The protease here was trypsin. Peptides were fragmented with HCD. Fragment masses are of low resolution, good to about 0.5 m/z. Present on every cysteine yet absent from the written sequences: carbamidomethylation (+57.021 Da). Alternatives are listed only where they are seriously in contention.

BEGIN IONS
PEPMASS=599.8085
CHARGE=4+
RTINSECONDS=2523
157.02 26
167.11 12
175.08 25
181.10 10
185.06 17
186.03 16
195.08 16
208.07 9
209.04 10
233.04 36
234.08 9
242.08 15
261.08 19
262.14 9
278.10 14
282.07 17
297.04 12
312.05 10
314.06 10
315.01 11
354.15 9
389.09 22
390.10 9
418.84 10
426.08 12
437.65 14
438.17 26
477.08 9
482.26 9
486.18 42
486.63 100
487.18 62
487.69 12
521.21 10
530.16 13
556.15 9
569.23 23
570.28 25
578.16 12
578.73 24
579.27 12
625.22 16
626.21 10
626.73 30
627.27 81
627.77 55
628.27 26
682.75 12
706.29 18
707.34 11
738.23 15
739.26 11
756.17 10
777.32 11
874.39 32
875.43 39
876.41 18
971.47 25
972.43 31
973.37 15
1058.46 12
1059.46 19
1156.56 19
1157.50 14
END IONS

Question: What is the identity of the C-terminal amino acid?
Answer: Arginine (R).

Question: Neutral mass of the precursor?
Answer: 2395.205 Da, the result of (m/z minus 1.00728) times 4.

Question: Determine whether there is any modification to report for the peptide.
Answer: Modifications to report: none.

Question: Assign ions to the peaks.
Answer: 175.08 = y1 +R | 312.05 = y2 +H | 482.26 = y4 +GL | 569.23 = y5 +S | 706.29 = y6 +H | 777.32 = y7 +A | 874.39 = y8 +P | 437.65 = y8^2+ | 971.47 = y9 +P | 486.18 = y9^2+ | 1058.46 = y10 +S | 578.73 = y11^2+ +P | 627.27 = y12^2+ +P | 242.08 = b2 +IQ | 556.15 = b5 +GQE | 282.07 = b3-NH3 | 157.02 = y1-H2O or y2^2+

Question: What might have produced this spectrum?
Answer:
* IQGQELSPYQPPSPPAHSGLHR: 99%

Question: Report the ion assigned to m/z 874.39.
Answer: m/z 874.39 is labelled y8, which refers to the last 8 residues (PAHSGLHR), charge 1+.

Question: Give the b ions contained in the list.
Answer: b2 and b5.

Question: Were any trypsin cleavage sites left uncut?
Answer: Count: 0.